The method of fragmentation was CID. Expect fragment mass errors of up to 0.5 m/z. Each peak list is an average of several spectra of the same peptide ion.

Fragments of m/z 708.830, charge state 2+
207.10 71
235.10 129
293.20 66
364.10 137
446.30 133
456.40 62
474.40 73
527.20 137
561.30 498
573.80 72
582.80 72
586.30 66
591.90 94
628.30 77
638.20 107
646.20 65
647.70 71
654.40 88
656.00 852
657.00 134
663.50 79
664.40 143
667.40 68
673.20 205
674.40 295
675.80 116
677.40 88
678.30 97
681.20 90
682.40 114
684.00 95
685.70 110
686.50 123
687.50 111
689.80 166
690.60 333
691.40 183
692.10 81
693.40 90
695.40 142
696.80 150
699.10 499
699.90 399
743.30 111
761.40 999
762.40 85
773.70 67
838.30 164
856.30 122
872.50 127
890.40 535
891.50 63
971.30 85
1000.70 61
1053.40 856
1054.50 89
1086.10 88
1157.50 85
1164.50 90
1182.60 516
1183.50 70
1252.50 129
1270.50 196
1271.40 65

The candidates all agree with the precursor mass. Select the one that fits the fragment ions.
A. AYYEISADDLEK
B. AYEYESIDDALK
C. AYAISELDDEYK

B; AYEYESIDDALK. The b and y ions that match come to 8 for A, 19 for B and 6 for C.

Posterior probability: 0.99
Interpreted peaks: [(207.10, "a2"), (235.10, "b2"), (364.10, "b3"), (446.30, "y4"), (527.20, "b4"), (561.30, "y5"), (582.80, "y10-H2O++"), (591.90, "y10++"), (628.30, "a5"), (638.20, "b5-H2O"), (664.40, "y11-H2O++"), (674.40, "y6"), (743.30, "b6"), (761.40, "y7"), (762.40, "y7 iso1"), (838.30, "b7-H2O"), (856.30, "b7"), (890.40, "y8"), (891.50, "y8 iso1"), (971.30, "b8"), (1053.40, "y9"), (1054.50, "y9 iso1"), (1157.50, "b10"), (1164.50, "y10-H2O"), (1182.60, "y10"), (1183.50, "y10 iso1"), (1252.50, "b11-H2O"), (1270.50, "b11"), (1271.40, "b11 iso1")]